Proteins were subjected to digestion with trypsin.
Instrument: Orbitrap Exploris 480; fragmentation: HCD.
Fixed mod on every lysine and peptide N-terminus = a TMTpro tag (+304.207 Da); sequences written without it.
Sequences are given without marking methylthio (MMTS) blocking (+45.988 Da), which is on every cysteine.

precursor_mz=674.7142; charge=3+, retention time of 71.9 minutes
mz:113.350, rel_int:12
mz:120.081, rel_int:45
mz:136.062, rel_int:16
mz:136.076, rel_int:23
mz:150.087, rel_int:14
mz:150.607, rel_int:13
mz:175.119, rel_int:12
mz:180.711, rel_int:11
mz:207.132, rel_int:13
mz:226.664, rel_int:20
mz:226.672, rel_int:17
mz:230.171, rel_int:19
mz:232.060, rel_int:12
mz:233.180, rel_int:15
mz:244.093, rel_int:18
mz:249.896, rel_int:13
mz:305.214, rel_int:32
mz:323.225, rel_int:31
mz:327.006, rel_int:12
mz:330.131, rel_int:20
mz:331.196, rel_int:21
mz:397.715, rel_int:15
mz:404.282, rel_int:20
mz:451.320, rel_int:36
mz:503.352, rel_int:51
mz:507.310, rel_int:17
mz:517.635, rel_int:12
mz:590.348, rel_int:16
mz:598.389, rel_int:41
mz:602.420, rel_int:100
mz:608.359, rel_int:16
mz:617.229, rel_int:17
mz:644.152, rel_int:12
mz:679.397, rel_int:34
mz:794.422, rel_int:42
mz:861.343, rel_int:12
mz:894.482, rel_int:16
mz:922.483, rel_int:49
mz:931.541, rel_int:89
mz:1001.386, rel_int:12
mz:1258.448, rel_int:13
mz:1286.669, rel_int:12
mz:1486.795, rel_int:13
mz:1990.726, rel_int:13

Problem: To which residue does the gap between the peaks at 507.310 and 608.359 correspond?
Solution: The gap equals 101.049 and corresponds to threonine (T), which has a residue mass of 101.048.

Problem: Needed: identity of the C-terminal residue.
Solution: K = lysine.

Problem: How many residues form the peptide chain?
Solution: 12 residues.

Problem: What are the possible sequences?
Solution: TTTADQLLEFFK
Conf.: 99%

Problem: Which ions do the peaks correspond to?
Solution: imm F at 120.08, tag ion at 305.21, y1 at 451.32, b2 at 507.31, b3-H2O at 590.35, y2 at 598.39, b3 at 608.36, b4 at 679.40, b5 at 794.42, a6 at 894.48, b6 at 922.48

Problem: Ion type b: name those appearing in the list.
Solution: b2, b3, b4, b5 and b6.

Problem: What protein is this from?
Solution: Splicing regulatory glutamine/lysine-rich protein 1 (SREK1, Q8WXA9), residues 77 to 88.

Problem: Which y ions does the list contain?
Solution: y1 and y2.

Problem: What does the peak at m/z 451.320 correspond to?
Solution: The ion observed at m/z 451.320 is y1. It represents the last residue (K), charge 1+.